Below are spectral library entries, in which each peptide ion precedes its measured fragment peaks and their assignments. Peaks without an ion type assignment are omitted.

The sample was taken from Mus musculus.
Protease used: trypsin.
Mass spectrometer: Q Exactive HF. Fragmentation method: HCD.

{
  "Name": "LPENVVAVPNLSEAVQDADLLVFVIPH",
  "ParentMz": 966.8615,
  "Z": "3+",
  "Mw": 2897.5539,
  "MZ": [110.072, 120.081, 156.077, 201.123, 212.103, 235.119, 244.093, 247.144, 253.129, 288.118, 325.187, 341.146, 366.214, 412.220, 430.157, 440.214, 444.209, 459.296, 465.282, 539.282, 541.261, 553.298, 610.319, 652.367, 706.379, 723.403, 794.477, 805.446, 822.471, 1033.567, 1146.655, 1238.672],
  "intensity": [0.08, 0.05, 0.44, 0.04, 0.12, 0.28, 0.06, 0.04, 1.00, 0.06, 0.08, 0.06, 0.33, 0.06, 0.09, 0.12, 0.05, 0.05, 0.07, 0.09, 0.08, 0.10, 0.11, 0.14, 0.05, 0.19, 0.05, 0.12, 0.76, 0.12, 0.06, 0.05],
  "ion": ["immonium H", "immonium F", "y1", "int LS", "int PN", "y2-18", "int EN", "int VF", "y2", "int SEA", "int PNL", "int PEN", "y3", "int PNLS", "int QDAD", "int PENV", "int NLSE", "int LVFV", "y4", "int PENVV", "int PNLSE", "b5", "int PENVVA", "b6", "b7-17", "b7", "a8", "b8-17", "b8", "b10", "b11", "y11"]
}
Conf.: 99%

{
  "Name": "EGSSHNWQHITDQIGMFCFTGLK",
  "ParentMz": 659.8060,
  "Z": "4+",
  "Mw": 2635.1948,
  "MZ": [101.071, 104.053, 110.072, 120.081, 129.102, 130.086, 147.113, 161.074, 189.069, 223.090, 251.085, 260.197, 317.218, 345.140, 408.211, 418.266, 523.214, 532.220, 565.335, 579.759, 588.763, 594.224, 630.280, 639.286, 668.343, 687.794, 696.802, 751.823, 760.828, 808.365, 815.412, 836.877, 837.378, 845.881, 908.357, 926.376, 946.451, 1003.474, 1063.436],
  "intensity": [0.14, 0.44, 0.24, 1.00, 0.20, 0.10, 0.27, 0.10, 0.06, 0.10, 0.11, 0.09, 0.18, 0.07, 0.10, 0.20, 0.15, 0.28, 0.27, 0.11, 0.18, 0.06, 0.11, 0.11, 0.71, 0.38, 0.65, 0.40, 0.91, 0.06, 0.84, 0.13, 0.16, 0.36, 0.07, 0.10, 0.25, 0.53, 0.09],
  "ion": ["immonium Q", "immonium M", "immonium H", "immonium F", "y1-18", "y1-17", "y1", "int GM-28", "int GM", "int FC-28", "int FC", "y2", "y3", "int TDQ", "y7^2", "y4", "b9-18^2", "b9^2", "y5", "b10-18^2", "b10^2", "b6-18", "b11-18^2", "b11^2", "y6", "b12-18^2", "b12^2", "b13-18^2", "b13^2", "b14-18^2", "y7", "b15-18^2", "b15-18^2 isotope", "b15^2", "b8-18", "b8", "y8", "y9", "b9"]
}
Conf.: 99%